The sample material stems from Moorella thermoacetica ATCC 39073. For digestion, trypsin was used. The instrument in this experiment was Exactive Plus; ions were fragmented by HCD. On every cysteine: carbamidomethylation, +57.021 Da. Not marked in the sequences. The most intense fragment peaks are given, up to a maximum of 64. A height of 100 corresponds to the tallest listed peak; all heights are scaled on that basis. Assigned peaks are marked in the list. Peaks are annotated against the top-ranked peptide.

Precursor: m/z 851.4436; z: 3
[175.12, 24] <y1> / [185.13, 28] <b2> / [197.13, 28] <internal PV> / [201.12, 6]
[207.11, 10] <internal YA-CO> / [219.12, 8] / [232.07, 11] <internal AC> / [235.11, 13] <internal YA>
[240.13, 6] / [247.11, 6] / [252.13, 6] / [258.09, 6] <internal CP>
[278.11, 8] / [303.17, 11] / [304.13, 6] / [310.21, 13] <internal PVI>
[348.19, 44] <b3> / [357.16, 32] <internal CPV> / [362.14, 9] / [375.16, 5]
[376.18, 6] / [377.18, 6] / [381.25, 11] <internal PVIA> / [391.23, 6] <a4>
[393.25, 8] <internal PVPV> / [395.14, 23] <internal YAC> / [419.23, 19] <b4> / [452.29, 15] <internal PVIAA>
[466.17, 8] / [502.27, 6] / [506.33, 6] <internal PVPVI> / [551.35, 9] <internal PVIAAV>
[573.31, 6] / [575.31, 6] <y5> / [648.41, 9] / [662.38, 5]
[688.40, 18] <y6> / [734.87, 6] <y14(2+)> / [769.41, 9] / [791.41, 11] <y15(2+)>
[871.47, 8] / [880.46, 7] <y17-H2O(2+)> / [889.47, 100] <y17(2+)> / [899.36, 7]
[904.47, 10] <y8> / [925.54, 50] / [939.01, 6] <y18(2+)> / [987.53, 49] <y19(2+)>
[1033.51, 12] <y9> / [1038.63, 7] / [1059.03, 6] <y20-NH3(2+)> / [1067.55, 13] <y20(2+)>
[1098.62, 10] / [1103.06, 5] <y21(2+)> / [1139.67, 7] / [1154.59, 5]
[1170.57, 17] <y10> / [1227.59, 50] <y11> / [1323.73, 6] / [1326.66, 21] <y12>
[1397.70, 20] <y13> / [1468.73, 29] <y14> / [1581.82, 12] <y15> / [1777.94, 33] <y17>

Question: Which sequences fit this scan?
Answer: AIYACPVPVIAAVGHETDLTLADR
Confidence in the match: secure, 99%
Close rivals: none